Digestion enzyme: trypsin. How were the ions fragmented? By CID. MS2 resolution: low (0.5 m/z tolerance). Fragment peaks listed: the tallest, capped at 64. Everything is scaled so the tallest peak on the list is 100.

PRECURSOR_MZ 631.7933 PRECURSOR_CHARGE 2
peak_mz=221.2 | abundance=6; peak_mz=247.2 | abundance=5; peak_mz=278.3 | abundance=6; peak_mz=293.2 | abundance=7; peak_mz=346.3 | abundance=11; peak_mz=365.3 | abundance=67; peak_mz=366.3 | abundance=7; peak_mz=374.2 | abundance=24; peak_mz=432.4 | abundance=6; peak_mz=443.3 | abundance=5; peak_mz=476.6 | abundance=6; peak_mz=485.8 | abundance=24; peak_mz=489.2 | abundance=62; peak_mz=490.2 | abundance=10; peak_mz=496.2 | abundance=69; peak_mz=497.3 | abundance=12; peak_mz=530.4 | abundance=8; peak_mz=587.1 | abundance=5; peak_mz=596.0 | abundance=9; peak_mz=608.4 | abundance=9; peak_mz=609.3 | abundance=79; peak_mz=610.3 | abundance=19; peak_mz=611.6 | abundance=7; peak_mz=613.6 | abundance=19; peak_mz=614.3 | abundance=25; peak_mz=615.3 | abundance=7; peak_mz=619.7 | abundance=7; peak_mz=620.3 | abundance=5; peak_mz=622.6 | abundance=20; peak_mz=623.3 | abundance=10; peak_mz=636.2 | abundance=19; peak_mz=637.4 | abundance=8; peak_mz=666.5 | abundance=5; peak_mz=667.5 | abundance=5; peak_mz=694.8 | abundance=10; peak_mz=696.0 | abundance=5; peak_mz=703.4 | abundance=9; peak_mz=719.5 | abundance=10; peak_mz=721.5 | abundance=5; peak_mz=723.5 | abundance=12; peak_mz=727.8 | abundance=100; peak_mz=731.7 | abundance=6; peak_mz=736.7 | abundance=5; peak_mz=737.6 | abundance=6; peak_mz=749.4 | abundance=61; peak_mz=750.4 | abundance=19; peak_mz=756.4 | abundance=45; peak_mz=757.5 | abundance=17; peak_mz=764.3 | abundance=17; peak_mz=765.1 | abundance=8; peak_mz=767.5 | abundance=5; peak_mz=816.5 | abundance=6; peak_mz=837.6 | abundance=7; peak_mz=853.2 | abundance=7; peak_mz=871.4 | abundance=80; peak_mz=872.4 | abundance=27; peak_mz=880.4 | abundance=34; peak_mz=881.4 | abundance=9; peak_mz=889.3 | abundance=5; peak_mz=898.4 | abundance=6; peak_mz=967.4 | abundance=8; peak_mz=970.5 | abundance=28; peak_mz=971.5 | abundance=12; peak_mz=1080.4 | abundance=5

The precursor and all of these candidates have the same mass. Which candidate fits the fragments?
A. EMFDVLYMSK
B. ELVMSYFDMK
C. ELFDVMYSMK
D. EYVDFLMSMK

Answer D: EYVDFLMSMK. b and y ions matched: 3 for A, 3 for B, 3 for C and 11 for D.

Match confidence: 99%
Explained peaks:
871.4: y7
609.3: y5
496.2: y4
365.3: y3
489.2: b4-H2O
749.4: b6-H2O
756.4: y6
880.4: b7-H2O
970.5: y8
872.4: y7 M+1
485.8: y8++
374.2: b3-H2O
622.6: parent-H2O++
750.4: b6-H2O M+1
610.3: y5 M+1
636.2: b5-H2O
757.5: y6 M+1
497.3: y4 M+1
971.5: y8 M+1
490.2: b4-H2O M+1
881.4: b7-H2O M+1
967.4: b8-H2O
293.2: b2
366.3: y3 M+1
898.4: b7
278.3: y2
767.5: b6